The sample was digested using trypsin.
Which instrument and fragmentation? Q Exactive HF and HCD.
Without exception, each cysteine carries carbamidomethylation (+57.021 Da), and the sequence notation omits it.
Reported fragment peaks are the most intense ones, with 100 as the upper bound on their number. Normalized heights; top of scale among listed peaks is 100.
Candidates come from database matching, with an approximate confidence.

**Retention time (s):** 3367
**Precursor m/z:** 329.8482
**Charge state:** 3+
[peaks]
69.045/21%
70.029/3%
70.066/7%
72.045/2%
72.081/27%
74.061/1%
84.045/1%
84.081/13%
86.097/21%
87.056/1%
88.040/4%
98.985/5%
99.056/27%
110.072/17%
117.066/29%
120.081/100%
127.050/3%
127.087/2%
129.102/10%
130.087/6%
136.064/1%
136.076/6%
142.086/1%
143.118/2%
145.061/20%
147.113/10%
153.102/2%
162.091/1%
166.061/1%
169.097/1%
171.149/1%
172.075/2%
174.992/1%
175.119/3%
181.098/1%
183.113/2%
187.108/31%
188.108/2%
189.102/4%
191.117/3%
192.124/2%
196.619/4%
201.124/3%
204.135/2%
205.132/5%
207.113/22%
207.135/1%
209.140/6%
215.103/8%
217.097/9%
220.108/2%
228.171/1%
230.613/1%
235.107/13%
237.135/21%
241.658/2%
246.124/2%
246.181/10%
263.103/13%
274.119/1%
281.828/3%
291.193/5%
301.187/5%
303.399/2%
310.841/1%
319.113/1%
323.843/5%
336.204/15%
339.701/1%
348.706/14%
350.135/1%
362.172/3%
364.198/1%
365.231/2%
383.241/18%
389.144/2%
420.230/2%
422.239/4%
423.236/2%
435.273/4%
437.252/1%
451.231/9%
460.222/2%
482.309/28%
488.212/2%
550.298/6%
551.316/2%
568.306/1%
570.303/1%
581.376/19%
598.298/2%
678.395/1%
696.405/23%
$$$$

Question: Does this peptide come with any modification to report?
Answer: None.

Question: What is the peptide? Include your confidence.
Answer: GSFDVVHVK [99%]

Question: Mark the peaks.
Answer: 72.081 [immonium V]; 74.061 [y1²⁺]; 84.081 [immonium K-NH3]; 88.040 [immonium D]; 110.072 [immonium H]; 117.066 [a2]; 120.081 [immonium F]; 127.050 [b2-H2O]; 129.102 [y1-H2O]; 130.087 [y1-NH3]; 145.061 [b2]; 147.113 [y1]; 187.108 [int. DV-CO]; 192.124 [y3²⁺]; 207.113 [int. SF-CO]; 209.140 [int. VH-CO]; 215.103 [int. DV]; 217.097 [int. SF-H2O]; 228.171 [y2-H2O]; 235.107 [int. SF]; 237.135 [int. VH]; 241.658 [y4²⁺]; 246.181 [y2]; 263.103 [int. FD]; 274.119 [b3-H2O]; 281.828 [y7³⁺]; 291.193 [y5²⁺]; 310.841 [y8³⁺]; 323.843 [p-H2O³⁺]; 336.204 [int. VVH]; 339.701 [y6-H2O²⁺]; 348.706 [y6²⁺]; 350.135 [int. SFD]; 362.172 [int. FDV]; 365.231 [y3-H2O]; 383.241 [y3]; 389.144 [b4-H2O]; 422.239 [y7²⁺]; 435.273 [int. VVHV]; 451.231 [int. DVVH]; 482.309 [y4]; 488.212 [b5-H2O]; 581.376 [y5]; 678.395 [y6-H2O]; 696.405 [y6]